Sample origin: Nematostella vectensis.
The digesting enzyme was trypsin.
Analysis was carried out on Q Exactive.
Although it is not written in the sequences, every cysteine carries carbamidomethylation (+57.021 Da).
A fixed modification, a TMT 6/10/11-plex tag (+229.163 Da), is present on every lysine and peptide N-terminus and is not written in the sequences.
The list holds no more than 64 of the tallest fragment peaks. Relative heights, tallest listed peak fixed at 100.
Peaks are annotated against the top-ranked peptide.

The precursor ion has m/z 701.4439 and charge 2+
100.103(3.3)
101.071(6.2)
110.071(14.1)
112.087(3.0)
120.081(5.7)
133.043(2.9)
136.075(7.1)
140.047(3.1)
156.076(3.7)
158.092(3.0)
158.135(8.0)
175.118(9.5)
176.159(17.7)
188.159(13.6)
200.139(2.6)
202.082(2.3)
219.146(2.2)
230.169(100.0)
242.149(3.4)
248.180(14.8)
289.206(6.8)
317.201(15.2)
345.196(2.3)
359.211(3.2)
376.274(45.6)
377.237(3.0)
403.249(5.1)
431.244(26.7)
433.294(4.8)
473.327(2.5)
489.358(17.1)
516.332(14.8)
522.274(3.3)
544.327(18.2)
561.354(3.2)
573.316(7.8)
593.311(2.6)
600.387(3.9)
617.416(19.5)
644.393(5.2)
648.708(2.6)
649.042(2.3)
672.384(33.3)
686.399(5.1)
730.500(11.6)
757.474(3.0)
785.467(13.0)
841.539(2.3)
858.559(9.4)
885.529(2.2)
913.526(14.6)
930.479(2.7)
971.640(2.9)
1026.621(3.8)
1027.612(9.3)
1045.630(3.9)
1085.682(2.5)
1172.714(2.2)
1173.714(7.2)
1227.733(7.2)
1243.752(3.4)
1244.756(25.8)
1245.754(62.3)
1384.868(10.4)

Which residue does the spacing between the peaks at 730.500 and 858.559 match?
Taking the difference yields 128.059, in agreement with glutamine (Q), residue mass 128.059.

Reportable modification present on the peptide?
Modifications to report: none.

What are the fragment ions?
imm(Q) at 101.071, intact tag at 230.169, a1 at 289.206, b1 at 317.201, y1 at 376.274, a2 at 403.249, b2 at 431.244, y2 at 489.358, a3 at 516.332, b3 at 544.327, y3-NH3 at 600.387, y3 at 617.416, a4 at 644.393, b4 at 672.384, y4 at 730.500, a5 at 757.474, b5 at 785.467, y5-NH3 at 841.539, y5 at 858.559, a6 at 885.529, b6 at 913.526, y6 at 971.640, y7 at 1085.682

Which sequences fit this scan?
SNIQIQIK
Estimated confidence: near certain, 99%

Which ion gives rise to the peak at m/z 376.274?
The peak at m/z 376.274 is y1: the last residue (K), charge 1+.